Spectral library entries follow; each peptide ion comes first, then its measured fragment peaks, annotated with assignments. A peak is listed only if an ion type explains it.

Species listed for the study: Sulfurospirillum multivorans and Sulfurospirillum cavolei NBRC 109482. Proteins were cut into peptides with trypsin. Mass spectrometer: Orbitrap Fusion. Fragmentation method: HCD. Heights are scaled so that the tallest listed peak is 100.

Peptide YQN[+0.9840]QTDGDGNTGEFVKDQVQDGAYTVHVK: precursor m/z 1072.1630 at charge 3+
110.07 11 H immonium
120.08 6 F immonium
129.07 5 internal GA
129.10 16 y1-H2O
136.08 100 Y immonium
216.10 17 internal NT
237.13 13 internal VH
244.09 21 internal QN[+0.9840]
246.18 8 y2
264.13 7 a2
275.10 27 b2-NH3
292.13 88 b2
345.14 7 internal N[+0.9840]QT
372.15 6 internal QN[+0.9840]Q
383.24 36 y3
407.16 10 b3
460.17 6 internal N[+0.9840]QTD
471.26 6 internal VKDQ
482.31 11 y4
518.19 6 b4-NH3
535.21 12 b4
583.36 14 y5
746.42 16 y6
751.29 9 b6
794.41 34 y14²⁺
843.94 12 y15²⁺
874.48 51 y8
917.48 17 y16²⁺
923.34 8 b8
975.12 8 y27³⁺
989.51 28 y9
1010.51 17 y18²⁺
1017.80 6 y28³⁺
1061.04 15 y19²⁺
1066.16 8 parent-H2O³⁺
1066.49 17 parent-NH3³⁺
1100.54 13 y10-NH3
1117.56 28 y10
1146.57 41 y21²⁺
1204.08 15 y22²⁺
1216.63 15 y11
1232.59 46 y23²⁺
1290.10 32 y24²⁺
1331.62 7 y25-H2O²⁺
1340.63 55 y25²⁺
1344.69 8 y12
1396.15 12 y26-NH3²⁺
1404.66 7 y26²⁺
1453.17 12 y27-H2O²⁺
1459.72 16 y13
1462.17 65 y27²⁺
1587.81 10 y14
Estimated probability: 98%